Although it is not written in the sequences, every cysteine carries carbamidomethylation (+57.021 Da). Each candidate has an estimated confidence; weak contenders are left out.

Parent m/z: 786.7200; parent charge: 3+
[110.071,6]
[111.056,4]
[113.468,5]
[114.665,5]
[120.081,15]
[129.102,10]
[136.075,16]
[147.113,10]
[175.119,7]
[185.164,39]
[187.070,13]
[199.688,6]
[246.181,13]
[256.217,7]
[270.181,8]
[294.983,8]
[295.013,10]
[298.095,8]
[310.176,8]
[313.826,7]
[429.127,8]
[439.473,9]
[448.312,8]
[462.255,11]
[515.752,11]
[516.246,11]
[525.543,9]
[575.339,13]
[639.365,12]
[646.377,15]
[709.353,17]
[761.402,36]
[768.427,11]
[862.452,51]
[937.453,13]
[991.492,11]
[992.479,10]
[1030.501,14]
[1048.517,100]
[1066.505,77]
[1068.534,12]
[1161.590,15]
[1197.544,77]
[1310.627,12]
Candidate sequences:
1. SEIIHELDEMIGETN(deam)ALTDVK [firm]
Mods: deamidation on N15 | Calculated monoisotopic mass: 2357.1308 Da | Mass error: +3.1 ppm | Matched intensity: 70% | Bonds covered: 13 of 20 | Protein's organism: Homo sapiens | Precursor neutral mass: 2357.138 Da | Order not fixed by the main ion series: S1-E6, L7-D8, T18-D19
Marked peaks: 110.071 (immonium H), 129.102 (y1-H2O+), 147.113 (y1+), 187.070 (int GE), 246.181 (y2+), 462.255 (y4+), 515.752 (y10-H2O++), 516.246 (y10-NH3++), 575.339 (y5+), 646.377 (y6+), 709.353 (b6+), 761.402 (y7+), 862.452 (y8+), 937.453 (b8+), 991.492 (y9+), 1030.501 (y10-H2O+), 1048.517 (y10+), 1066.505 (b9+), 1161.590 (y11+), 1197.544 (b10+), 1310.627 (b11+)

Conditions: Sample origin: Homo sapiens. The peptides result from digestion with trypsin. The fragments were produced by HCD.